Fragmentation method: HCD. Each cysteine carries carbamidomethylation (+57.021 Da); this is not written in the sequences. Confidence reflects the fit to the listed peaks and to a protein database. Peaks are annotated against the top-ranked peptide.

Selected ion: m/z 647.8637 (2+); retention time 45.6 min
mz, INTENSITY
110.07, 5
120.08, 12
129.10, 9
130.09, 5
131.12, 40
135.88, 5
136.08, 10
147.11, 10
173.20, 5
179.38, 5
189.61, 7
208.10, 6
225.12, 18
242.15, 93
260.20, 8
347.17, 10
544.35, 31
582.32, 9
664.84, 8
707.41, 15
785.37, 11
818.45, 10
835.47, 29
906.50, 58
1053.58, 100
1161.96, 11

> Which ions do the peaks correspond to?
147.11	y1 +K
260.20	y2 +L
544.35	y5 +GNI
707.41	y6 +Y
835.47	y7 +Q
906.50	y8 +A
1053.58	y9 +F
242.15	b2 +LQ
129.10	y1-H2O
130.09	y1-NH3
818.45	y7-NH3
225.12	b2-NH3
347.17	internal QFA
120.08	F immonium
136.08	Y immonium

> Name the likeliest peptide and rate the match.
1. LQFAQYGNILK - very high

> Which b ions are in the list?
b2.